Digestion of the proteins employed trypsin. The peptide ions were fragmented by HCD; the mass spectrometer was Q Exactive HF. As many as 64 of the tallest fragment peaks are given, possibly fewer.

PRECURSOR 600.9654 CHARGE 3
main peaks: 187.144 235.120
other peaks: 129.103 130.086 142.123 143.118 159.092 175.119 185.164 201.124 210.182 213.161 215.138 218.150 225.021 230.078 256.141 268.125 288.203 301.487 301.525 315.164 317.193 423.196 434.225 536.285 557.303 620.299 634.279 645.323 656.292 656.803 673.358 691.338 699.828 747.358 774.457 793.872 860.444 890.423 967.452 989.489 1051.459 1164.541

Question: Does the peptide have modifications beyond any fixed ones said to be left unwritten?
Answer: Nope.

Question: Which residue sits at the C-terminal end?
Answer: That is lysine (K).

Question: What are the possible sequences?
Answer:
  TITSPHLGSSEAWTDAK (high)

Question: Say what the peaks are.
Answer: y2 +AK 218.15, y4 +TD 434.23, y5 +W 620.30, y6 +A 691.34, y10 1051.46, y11 +L 1164.54, y13²⁺ +PH 699.83, y15²⁺ +TS 793.87, b2 +TI 215.14, y1-H2O 129.10, y1-NH3 130.09, y2-NH3 201.12, y3-H2O 315.16, a2 187.14, internal PH 235.12, internal TSPH 423.20, Imm-W 159.09
Probably co-isolated: DGGIILATGDDR, charge 2, m/z 601.81; its peaks: y1 175.12, b3 230.08, y6 634.28, y7 747.36, y8 860.44